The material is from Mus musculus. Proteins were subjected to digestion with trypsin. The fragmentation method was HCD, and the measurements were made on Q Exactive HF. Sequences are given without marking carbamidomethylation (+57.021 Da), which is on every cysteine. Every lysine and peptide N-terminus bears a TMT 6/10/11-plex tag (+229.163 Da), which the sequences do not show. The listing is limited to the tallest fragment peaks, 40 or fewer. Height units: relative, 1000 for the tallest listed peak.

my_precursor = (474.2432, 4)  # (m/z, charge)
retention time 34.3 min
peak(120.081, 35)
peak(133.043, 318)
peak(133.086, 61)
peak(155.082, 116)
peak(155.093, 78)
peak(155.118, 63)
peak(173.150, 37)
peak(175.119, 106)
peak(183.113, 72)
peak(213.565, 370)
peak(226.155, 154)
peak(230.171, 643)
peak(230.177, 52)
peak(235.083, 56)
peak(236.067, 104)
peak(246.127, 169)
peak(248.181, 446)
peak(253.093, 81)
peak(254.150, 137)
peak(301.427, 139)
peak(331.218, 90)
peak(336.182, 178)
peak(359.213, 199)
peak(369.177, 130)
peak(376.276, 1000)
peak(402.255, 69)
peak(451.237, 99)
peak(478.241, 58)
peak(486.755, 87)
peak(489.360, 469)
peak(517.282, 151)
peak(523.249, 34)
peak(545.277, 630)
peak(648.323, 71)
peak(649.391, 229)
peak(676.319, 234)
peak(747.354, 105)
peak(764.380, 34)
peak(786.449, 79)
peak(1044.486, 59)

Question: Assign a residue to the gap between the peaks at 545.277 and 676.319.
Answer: With a residue mass of 131.040, methionine (M) matches the gap of 131.042.

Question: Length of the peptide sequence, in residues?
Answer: Peptide length = 12 residues.

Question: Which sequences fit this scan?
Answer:
1) EDAMAM(ox)VDHCLK - probable

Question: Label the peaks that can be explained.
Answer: 376.276 y1+; 489.360 y2+; 649.391 y3+; 786.449 y4+; 451.237 y5++; 359.213 b1+; 545.277 b3+; 676.319 b4+; 747.354 b5+; 1044.486 b8-CH4SO+; 331.218 a1+; 517.282 a3+; 648.323 a4+; 253.093 internal DH; 133.043 imm. C(cam); 230.171 cleaved tag